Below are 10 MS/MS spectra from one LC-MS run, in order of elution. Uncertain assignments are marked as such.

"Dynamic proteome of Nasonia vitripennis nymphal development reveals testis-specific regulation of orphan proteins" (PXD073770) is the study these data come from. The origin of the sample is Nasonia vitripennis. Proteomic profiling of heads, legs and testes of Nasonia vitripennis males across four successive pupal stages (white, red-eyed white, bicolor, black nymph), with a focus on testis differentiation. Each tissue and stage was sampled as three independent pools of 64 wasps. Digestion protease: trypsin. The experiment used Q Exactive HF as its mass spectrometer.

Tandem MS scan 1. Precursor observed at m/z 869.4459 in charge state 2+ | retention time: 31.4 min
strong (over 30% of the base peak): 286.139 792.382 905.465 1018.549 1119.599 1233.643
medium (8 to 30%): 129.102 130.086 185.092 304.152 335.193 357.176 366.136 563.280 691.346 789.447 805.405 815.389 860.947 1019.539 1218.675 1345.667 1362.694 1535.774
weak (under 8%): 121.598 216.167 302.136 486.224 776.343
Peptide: none found
Seems to contain ions of: TTTAENTLITQNNSTK, 2+, precursor 868.93. Ions: 304.15: b3, 335.19: y3, 563.28: y5, 792.38: y7, 905.47: y8, 1018.55: y9, 1119.60: y10, 1233.64: y11, 1362.69: y12

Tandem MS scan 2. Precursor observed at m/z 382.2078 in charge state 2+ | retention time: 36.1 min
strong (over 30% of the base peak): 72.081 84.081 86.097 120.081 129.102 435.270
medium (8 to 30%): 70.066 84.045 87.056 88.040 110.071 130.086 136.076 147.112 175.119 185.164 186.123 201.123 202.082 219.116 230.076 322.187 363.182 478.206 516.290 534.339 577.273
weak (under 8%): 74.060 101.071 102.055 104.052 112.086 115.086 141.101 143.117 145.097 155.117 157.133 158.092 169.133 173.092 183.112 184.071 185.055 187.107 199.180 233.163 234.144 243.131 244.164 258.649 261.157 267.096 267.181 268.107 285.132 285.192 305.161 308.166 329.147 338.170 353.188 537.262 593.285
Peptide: unknown

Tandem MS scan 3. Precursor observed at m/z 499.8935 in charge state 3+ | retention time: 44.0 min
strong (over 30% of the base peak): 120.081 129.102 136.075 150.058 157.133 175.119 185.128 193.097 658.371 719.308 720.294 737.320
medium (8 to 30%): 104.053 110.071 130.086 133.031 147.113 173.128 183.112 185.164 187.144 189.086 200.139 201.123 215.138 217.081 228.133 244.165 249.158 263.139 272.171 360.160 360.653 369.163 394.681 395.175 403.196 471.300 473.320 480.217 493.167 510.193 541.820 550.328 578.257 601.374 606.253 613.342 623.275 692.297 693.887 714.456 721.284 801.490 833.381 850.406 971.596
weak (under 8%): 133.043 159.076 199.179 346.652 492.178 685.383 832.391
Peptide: LSSETSDIAAM(+15.99)NDK (35%); alternatively none of these (65%)
Peak labels: 104.05: imm. M, 129.10: y1-H2O, 130.09: y1-NH3, 147.11: y1, 173.13: a2, 183.11: b2-H2O, 201.12: b2, 720.29: b7, 833.38: b8

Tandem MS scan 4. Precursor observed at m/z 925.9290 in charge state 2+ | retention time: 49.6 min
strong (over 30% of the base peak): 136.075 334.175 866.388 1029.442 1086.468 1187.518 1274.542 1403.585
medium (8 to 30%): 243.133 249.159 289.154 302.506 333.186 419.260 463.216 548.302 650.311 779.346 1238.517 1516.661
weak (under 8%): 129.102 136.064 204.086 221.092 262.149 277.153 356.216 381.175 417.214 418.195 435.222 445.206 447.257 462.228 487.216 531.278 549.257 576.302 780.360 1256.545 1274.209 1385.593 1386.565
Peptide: no confident match
Seems to contain ions of: LGYLESTGYSETSEASR, 2+, precursor 925.43. Ions: 262.15: y2, 333.19: y3, 334.18: b3, 447.26: b4, 462.23: y4, 576.30: b5, 650.31: y6, 866.39: y8, 1029.44: y9, 1086.47: y10, 1187.52: y11, 1274.54: y12, 1403.59: y13

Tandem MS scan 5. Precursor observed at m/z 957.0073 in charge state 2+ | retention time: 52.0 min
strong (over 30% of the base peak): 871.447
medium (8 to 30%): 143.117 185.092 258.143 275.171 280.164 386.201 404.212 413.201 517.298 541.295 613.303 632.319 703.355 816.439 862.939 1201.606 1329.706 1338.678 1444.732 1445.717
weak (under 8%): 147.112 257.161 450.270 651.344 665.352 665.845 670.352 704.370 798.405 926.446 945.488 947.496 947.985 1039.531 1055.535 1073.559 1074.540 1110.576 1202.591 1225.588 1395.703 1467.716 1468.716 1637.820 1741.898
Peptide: unidentified

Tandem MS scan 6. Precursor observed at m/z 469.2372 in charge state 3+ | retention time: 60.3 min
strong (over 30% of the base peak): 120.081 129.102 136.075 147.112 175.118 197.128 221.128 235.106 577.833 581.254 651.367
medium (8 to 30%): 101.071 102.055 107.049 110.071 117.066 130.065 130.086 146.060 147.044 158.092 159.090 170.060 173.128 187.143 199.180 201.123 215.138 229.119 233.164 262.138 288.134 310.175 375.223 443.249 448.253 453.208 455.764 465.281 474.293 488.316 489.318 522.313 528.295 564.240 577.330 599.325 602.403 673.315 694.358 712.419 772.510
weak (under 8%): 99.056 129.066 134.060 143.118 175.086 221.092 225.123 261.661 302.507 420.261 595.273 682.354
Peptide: no peptide assigned

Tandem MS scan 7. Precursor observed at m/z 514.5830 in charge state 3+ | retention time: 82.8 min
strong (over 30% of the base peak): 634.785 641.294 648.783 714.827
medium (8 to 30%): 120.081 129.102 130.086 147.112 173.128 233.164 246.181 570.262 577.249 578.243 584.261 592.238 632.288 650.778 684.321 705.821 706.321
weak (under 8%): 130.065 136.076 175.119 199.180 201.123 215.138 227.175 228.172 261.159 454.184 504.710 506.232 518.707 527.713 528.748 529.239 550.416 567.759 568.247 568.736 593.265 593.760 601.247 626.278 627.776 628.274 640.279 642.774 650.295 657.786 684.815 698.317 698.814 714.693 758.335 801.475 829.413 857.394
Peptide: no peptide assigned

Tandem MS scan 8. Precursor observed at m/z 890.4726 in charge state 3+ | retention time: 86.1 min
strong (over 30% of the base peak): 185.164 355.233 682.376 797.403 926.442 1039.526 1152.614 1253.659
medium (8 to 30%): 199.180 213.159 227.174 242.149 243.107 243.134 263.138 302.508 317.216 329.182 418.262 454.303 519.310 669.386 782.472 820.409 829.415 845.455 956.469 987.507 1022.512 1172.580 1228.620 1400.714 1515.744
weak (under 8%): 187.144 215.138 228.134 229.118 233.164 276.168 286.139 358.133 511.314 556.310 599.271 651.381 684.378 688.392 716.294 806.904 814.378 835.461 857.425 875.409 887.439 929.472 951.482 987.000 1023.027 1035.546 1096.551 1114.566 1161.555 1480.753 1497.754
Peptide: no peptide assigned

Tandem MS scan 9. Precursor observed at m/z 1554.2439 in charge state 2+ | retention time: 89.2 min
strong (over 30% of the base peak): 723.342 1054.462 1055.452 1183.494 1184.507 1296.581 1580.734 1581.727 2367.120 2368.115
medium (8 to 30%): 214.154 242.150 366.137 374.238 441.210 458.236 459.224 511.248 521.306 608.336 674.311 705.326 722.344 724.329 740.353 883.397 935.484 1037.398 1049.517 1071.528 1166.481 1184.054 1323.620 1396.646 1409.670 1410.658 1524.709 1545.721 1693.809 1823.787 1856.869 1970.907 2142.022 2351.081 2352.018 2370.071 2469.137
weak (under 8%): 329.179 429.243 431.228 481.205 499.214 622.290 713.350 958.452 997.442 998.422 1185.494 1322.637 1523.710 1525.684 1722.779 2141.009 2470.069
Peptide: unidentified
Seems to contain ions of: QISFYTPEGLNYLGNIIEGNC(+57.02)DSFNIK, 2+, precursor 1553.75. Ions: 242.15: b2, 329.18: b3, 374.24: y3, 521.31: y4, 608.34: y5, 883.40: y7, 997.44: y8, 1054.46: y9, 1296.58: y11, 1409.67: y12, 1523.71: y13, 1580.73: y14, 2367.12: y21

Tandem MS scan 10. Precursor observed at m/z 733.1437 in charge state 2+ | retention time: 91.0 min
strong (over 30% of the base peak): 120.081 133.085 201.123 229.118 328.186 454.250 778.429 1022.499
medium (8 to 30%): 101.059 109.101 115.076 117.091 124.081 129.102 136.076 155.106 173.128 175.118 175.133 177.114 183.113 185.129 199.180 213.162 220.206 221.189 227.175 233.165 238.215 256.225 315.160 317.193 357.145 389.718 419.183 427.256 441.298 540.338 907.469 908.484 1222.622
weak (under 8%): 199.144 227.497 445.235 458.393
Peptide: unassigned